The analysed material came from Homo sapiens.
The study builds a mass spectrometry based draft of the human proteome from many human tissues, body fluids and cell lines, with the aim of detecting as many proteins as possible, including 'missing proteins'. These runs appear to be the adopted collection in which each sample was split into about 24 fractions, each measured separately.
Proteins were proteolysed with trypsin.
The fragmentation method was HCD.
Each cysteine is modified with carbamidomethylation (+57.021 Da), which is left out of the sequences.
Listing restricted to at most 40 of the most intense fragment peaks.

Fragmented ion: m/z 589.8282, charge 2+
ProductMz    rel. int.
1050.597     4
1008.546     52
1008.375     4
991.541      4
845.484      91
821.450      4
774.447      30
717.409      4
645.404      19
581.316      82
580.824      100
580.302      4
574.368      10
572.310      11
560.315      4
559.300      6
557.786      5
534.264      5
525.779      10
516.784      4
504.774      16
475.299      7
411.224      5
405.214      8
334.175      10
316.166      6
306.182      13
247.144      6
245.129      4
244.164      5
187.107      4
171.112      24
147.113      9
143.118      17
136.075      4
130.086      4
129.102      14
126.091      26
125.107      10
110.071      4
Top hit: [Acetyl]-KYAEAVTRAK (prob. 99%)
Modifications: acetylation on the N-terminus
Calculated monoisotopic mass: 1177.6455 Da
Error: -3.1 ppm
Species: Homo sapiens
Precursor neutral mass: 1177.642 Da
Fragment annotation:
ion	m/z
precursor-H2O^2	580.824
y8	845.484
precursor-NH3^2	581.316
y9	1008.546
y7	774.447
b1	171.112
y6	645.404
a1	143.118
y9^2	504.774
y1-H2O	129.102
a2	306.182
b2	334.175
y5	574.368
y1	147.113
b3	405.214
y4	475.299
b2-H2O	316.166
y1-NH3	130.086
immonium Y	136.075